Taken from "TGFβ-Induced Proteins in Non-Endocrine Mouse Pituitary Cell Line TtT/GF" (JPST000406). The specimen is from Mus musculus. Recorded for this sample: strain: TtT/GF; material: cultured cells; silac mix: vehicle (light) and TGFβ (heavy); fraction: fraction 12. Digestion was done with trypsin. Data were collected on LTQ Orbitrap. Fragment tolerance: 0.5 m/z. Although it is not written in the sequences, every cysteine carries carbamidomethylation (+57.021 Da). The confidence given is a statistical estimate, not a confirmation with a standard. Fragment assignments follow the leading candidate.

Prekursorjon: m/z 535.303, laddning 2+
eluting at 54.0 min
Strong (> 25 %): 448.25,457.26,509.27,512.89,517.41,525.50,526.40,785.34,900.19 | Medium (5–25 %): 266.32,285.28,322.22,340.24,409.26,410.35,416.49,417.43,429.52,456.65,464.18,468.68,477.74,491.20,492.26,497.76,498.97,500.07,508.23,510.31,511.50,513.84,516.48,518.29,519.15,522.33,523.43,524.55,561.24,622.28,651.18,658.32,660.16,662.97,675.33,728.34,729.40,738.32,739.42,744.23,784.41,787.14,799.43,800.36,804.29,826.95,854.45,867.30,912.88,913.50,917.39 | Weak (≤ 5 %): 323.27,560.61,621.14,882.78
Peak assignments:
* 457.26 = y(7)^2
* 785.34 = y(6)
* 448.25 = b(4)
* 509.27 = y(4)
* 622.28 = y(5)
* 492.26 = y(4)-NH3
* 917.39 = b(8)
* 913.50 = y(7)
* 561.24 = b(5)
* 285.28 = b(3)
* 491.20 = y(4)-H2O
* 266.32 = y(2)
* 804.29 = b(7)
* 658.32 = b(6)-NH3
* 510.31 = y(4) M+1
* 675.33 = b(6)
Assignment: GVQYLNEIK[Label:13C(6)]
Confidence in the match: secure, 99%
Calculated monoisotopic mass: 1068.5911 Da | Share of listed intensity explained: 43%